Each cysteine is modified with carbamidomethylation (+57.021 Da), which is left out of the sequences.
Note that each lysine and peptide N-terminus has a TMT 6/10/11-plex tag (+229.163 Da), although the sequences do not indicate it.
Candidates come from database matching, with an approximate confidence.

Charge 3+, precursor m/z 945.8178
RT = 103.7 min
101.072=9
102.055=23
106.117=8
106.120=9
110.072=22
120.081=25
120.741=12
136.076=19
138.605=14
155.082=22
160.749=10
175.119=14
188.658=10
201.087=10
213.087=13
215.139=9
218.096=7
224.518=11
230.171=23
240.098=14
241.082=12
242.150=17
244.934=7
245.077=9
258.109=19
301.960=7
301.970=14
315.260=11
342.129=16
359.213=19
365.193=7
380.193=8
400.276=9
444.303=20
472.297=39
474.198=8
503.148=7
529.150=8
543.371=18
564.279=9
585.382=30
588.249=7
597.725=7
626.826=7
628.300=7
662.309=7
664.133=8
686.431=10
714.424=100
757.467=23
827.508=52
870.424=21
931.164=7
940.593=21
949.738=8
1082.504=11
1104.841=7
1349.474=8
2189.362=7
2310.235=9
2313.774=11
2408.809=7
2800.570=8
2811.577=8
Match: ELIEILQEAEQEVPDELHNMAR, 90%
Modified residues: only the fixed ones; Share of listed intensity explained: 48%; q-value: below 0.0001; Stretches of unproven order: Q7-V13, P14-D15, E16-L17, H18-A21
Annotation: 101.072 (Q immonium); 102.055 (E immonium); 110.072 (H immonium); 175.119 (y1); 230.171 (intact tag); 342.129 (int PDE); 359.213 (b1); 365.193 (int LHN); 380.193 (int ELH); 444.303 (a2); 472.297 (b2); 585.382 (b3); 628.300 (y5); 686.431 (a4); 714.424 (b4); 827.508 (b5); 870.424 (y7); 940.593 (b6); 1082.504 (y9)

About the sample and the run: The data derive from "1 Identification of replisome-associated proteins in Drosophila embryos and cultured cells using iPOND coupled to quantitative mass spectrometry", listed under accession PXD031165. The analysed material came from Drosophila melanogaster. Conditions of this sample: material: whole embryos; time: 3-5 h after egg laying (post-MZT); extract: iPOND streptavidin pull-down of EdU-labelled nascent chromatin; multiplexed conditions: EdU pulse and thymidine chase replicates. The sample was digested using trypsin. Precursor fragmentation: HCD.